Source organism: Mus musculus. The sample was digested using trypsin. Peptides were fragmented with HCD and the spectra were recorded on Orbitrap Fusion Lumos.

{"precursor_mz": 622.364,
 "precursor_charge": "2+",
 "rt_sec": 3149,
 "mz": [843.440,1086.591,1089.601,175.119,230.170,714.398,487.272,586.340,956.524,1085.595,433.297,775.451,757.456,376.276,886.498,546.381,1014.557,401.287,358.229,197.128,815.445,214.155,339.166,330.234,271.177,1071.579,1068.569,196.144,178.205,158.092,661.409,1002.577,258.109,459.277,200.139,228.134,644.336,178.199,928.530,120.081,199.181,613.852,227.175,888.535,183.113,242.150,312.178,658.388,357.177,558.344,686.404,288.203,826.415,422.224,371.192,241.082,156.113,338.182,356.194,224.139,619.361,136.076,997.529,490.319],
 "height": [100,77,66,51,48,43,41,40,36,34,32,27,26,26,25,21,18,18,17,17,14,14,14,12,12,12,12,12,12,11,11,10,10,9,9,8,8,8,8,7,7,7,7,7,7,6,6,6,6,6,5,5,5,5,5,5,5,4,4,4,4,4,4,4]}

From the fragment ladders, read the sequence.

Neutral precursor mass: 1242.713 Da, from m/z 622.364 at charge 2+.

y ions: C-terminus first, starting mass water plus a proton (19.018):
y1 175.119: +156.101 = R
y2 288.203: +113.084 = L/I
y3 401.287: +113.084 = L/I
y5 658.388: +257.101 = a gap consistent with A + W, or C(+57.02) + P, or E + Q
y6 757.456: +99.068 = V
y7 886.498: +129.042 = E
Intact peptide (MH+) less the final y ion: 357.22 = Q with the terminal +229.16

Reading from the N-terminal end, the b series starts at a proton (1.007):
b1 358.229: +357.222 = Q with the terminal +229.16
b2 487.272: +129.043 = E
b3 586.340: +99.068 = V
b4 714.398: +128.058 = Q
b5 843.440: +129.042 = E
b6 956.524: +113.084 = L/I
Last b ion to MH+ minus water: 269.19 = a gap consistent with L/I + R

[+229.1629]-QEVQELLR, calculated mass 1242.713 Da, is the peptide that was matched. The steps do not tell L from I, so the letters chosen there are not shown by the ladders.

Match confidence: 99%
Peak annotations: 158.09: y_1-17, 175.12: y_1, 199.18: int(LL-28), 200.14: int(VQ-28), 227.18: int(LL), 228.13: int(VQ), 230.17: intact tag, 258.11: int(QE), 271.18: y_2-17, 288.20: y_2, 330.23: a_1, 339.17: int(EVQ-18), 357.18: int(EVQ), 358.23: b_1, 371.19: int(QEL), 401.29: y_3, 459.28: a_2, 487.27: b_2, 558.34: a_3, 586.34: b_3, 613.85: parent-17(2+), 658.39: y_5, 686.40: a_4, 714.40: b_4, 757.46: y_6, 815.45: a_5, 826.42: b_5-17, 843.44: b_5, 886.50: y_7, 928.53: a_6, 956.52: b_6